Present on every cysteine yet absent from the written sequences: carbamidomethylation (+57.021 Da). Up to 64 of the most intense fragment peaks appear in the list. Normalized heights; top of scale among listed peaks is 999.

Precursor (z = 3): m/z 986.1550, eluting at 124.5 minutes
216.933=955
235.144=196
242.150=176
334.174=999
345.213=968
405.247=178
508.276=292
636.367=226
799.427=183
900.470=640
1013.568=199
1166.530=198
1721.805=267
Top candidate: LGYVSLEFAQQSNDDYLLTYKYPTK (90%)
Modified residues: none; Chemical formula: C137H202N30O43; Precursor neutral mass: 2955.443 Da; Order taken from the database: L1-Y3, V4-L17, P23-K25
Ions assigned:
345.213 → y3 +PTK
508.276 → y4 +Y
636.367 → y5 +K
799.427 → y6 +Y
900.470 → y7 +T
1013.568 → y8 +L
334.174 → b3 +LGY

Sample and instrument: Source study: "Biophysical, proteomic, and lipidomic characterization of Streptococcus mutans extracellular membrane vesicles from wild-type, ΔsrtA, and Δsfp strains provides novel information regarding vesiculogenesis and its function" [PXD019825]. Origin (species): Streptococcus mutans serotype C. Sample conditions: material: cytoplasmic membrane; medium: Terleckyj defined medium; genotype: srtA deletion. The peptides come from proteins digested with trypsin. Data acquired on Q Exactive HF.